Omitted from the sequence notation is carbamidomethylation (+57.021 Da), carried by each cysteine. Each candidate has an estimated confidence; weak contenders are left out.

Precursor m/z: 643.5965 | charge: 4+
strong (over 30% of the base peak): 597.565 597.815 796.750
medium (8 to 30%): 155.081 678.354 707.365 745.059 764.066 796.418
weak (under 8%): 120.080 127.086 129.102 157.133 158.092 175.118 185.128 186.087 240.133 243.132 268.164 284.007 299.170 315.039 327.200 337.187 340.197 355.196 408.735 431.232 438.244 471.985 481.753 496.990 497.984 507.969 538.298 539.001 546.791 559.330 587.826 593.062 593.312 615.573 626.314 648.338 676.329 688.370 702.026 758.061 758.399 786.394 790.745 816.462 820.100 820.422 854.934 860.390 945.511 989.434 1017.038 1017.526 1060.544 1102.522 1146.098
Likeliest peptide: LAPGLSPARPLFGSDFEKEKQQR
Probability: 99%
Mods: none | Elemental formula: C115H183N33O34 | Monoisotopic mass: 2570.3605 Da | Mass error: -1.4 ppm | Intensity explained: 80% | Backbone bonds with an ion: 15 of 22 | Protein match: Interferon regulatory factor 2-binding protein 1 (IRF2BP1, Q8IU81) | Location: 181-203 | Taxon: Homo sapiens | Stretches of unproven order: P7-R9, P10-F12, G13-D15
Fragment annotation: {"597.815": "y21^4+i", "597.565": "y21^4", "796.750": "y21^3+i", "764.066": "y20^3", "796.418": "y21^3", "707.365": "y18^3", "678.354": "y17^3", "745.059": "y19^3", "157.133": "a2", "546.791": "y8^2", "185.128": "b2", "268.164": "int(PGL)", "688.370": "y5", "355.196": "int(PGLS)", "408.735": "y6^2", "559.330": "y4", "816.462": "y6", "1017.038": "y17^2", "854.934": "y14^2", "431.232": "y3", "158.092": "y1-NH3", "1060.544": "y18^2", "120.080": "immonium F", "945.511": "y7", "175.118": "y1", "820.100": "y22^3", "676.329": "y11^2"}

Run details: The sample was taken from Homo sapiens. These are HCD spectra.